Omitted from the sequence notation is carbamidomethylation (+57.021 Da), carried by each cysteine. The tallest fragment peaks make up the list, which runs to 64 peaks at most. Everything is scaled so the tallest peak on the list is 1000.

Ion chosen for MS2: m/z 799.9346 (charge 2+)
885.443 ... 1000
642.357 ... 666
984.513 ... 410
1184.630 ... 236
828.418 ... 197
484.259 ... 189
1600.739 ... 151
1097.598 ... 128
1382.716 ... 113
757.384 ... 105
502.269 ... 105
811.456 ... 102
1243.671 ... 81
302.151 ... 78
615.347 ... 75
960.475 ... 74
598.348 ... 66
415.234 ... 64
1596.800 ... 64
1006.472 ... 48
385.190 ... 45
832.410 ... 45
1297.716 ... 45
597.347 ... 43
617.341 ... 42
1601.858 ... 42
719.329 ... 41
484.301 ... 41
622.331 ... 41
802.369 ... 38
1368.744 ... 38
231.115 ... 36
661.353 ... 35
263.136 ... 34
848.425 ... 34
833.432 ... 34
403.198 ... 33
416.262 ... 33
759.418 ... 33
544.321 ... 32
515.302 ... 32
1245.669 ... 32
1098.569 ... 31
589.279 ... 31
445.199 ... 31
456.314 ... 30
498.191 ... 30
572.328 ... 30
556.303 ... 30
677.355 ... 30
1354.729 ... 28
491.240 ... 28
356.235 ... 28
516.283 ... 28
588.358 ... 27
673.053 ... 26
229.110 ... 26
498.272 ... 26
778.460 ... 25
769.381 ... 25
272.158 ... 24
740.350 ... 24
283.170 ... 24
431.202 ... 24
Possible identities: {"VMALSLVGADPEQLR": 0.99}
Modifications: none
Elemental formula: C69H119N19O22S
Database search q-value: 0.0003
Neutral mass: 1597.855 Da
Order not shown by the fragments: V1-M2, P11-E12, Q13-R15
Interpreted peaks: y3 (416.262) | y5 (642.357) | y6 (757.384) | y7 (828.418) | y8 (885.443) | y9 (984.513) | y10 (1097.598) | y11 (1184.630) | y12 (1297.716) | y13 (1368.744) | b2 (231.115) | b3 (302.151) | b4 (415.234) | b5 (502.269) | b6 (615.347) | y6-NH3 (740.350) | b5-H2O (484.259) | b6-H2O (597.347) | ALS internal (272.158) | MALS internal (403.198)

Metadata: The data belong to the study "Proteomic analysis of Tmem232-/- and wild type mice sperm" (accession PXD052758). Sample from Mus musculus. Conditions of this sample: material: sperm from caudal epididymis; time: 8 weeks old; multiplexed genotypes: Tmem232 knockout and wild type. The peptides result from digestion with trypsin. The instrument was timsTOF Pro. Fragments with a clear isotope pattern were recalculated as singly charged ions.